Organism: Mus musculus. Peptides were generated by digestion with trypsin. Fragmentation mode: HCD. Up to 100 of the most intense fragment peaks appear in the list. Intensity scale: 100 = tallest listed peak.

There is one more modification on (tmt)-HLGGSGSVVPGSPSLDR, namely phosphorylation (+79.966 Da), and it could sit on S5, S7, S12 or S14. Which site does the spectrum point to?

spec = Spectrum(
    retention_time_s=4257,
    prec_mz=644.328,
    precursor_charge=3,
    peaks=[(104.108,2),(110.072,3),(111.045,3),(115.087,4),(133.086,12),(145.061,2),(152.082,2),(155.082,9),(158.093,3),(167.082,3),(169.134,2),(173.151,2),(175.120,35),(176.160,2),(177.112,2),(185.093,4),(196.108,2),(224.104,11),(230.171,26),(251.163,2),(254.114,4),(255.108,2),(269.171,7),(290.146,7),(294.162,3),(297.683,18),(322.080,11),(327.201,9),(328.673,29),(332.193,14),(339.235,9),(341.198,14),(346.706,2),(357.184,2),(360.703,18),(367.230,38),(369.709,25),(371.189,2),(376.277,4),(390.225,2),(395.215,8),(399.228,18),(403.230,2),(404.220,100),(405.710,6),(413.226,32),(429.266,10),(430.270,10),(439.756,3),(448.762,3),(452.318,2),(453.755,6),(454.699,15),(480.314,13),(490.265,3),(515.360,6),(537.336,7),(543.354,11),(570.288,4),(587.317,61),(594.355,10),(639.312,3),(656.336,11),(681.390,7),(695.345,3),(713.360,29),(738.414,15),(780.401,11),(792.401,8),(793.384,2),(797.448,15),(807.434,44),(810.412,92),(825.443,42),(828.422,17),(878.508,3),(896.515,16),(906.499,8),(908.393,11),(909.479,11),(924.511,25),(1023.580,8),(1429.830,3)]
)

(tmt)-HLGGSGSVVPGS(ph)PSLDR, modified at S12. For y5(2+) at 294.162, y4 at 490.265 and y5 at 587.317, S12 gives a match and placement on S14 gives none. Localization to S12 is in line with b7(2+) at 413.226, b7 at 825.443 and b8 at 924.511; localization to S7 is not. On the basis of b7(2+) at 413.226, b7 at 825.443 and b8 at 924.511, the site that fits is S12, not S5.

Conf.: almost certain
Assignments: 175.120 is y1; 290.146 is y2; 403.230 is y3; 490.265 is y4; 587.317 is y5; 294.162 is y5(2+); 908.393 is y8; 454.699 is y8(2+); 367.230 is b1; 480.314 is b2; 537.336 is b3; 269.171 is b3(2+); 594.355 is b4; 297.683 is b4(2+); 681.390 is b5; 341.198 is b5(2+); 738.414 is b6; 369.709 is b6(2+); 825.443 is b7; 413.226 is b7(2+); 924.511 is b8; 1023.580 is b9; 158.093 is y1-NH3; 570.288 is y5-NH3; 656.336 is y6-H3PO4; 328.673 is y6-H3PO4(2+); 713.360 is y7-H3PO4; 357.184 is y7-H3PO4(2+); 810.412 is y8-H3PO4; 405.710 is y8-H3PO4(2+); 909.479 is y9-H3PO4; 332.193 is b5-H2O(2+); 360.703 is b6-H2O(2+); 807.434 is b7-H2O; 404.220 is b7-H2O(2+); 906.499 is b8-H2O; 453.755 is b8-H2O(2+); 339.235 is a1; 452.318 is a2; 797.448 is a7; 896.515 is a8; 145.061 is int. GS; 155.082 is int. PG; 167.082 is int. PS-H2O; 185.093 is int. PS; 322.080 is int. PGS(ph); 110.072 is immonium H; 230.171 is tag ion